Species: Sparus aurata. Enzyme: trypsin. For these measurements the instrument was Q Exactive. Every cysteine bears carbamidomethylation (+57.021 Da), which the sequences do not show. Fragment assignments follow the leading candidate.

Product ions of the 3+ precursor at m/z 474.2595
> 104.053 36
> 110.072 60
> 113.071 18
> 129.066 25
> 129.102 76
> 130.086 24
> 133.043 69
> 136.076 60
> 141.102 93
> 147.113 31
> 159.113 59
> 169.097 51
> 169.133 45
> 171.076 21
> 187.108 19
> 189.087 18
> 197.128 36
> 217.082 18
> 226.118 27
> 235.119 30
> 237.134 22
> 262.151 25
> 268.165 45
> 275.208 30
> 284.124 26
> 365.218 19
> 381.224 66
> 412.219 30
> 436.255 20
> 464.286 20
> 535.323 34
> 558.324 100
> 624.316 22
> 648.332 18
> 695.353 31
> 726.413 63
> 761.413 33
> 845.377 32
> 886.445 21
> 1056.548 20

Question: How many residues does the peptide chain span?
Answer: 14 amino acid residues.

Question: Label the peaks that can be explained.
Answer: 558.324: y5+ | 141.102: a2+ | 129.102: y1-H2O+ | 133.043: imm(C(cam)) | 726.413: y7+ | 169.097: b2+ | 268.165: int(PVA) | 535.323: b6+ | 695.353: b7+ | 147.113: y1+ | 275.208: y2+ | 412.219: int(PADK) | 284.124: int(PAD) | 130.086: y1-NH3+ | 624.316: int(PPVAVC) | 886.445: y8+ | 1056.548: y10+ | 464.286: int(PPVAV) | 436.255: b5+ | 365.218: b4+ | 187.108: y3-NH3++

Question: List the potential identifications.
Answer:
1. APPVAVCPAPADKK	high

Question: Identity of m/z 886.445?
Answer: That's y8+ at m/z 886.445, in other words the last 8 residues (CPAPADKK), charge 1+.

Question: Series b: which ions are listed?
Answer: b2, b4, b5, b6 and b7.